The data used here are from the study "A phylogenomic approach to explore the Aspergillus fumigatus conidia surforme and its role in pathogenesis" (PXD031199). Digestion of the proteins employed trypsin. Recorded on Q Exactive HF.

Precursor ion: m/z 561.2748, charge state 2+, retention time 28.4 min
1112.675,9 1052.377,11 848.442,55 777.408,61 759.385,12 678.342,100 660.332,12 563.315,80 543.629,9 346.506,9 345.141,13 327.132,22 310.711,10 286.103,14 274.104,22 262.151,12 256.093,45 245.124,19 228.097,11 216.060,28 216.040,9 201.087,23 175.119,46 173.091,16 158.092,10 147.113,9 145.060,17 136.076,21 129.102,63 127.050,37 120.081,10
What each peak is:
* 175.119 = y1+ +R
* 262.151 = y2+ +S
* 563.315 = y5+ +STL
* 678.342 = y6+ +D
* 777.408 = y7+ +V
* 848.442 = y8+ +A
* 145.060 = b2+ +GS
* 274.104 = b3+ +E
* 345.141 = b4+ +A
* 158.092 = y1-NH3+
* 245.124 = y2-NH3+
* 660.332 = y6-H2O+
* 127.050 = b2-H2O+
* 256.093 = b3-H2O+
* 327.132 = b4-H2O+
* 173.091 = internal-EA-CO
* 201.087 = internal-EA
Rank 1: GSEAVDSTLSR - 0.99
PTMs: none; Chemical formula: C44H76N14O20; Theoretical neutral mass: 1120.5360 Da; Error: -0.9 ppm; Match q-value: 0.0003; Protein match: Uncharacterized protein (NFIA_059970, A1DPC0); Location: 398-408; Observed mass: 1120.535 Da; Residues whose order the peaks leave open: G1-S2, S7-L9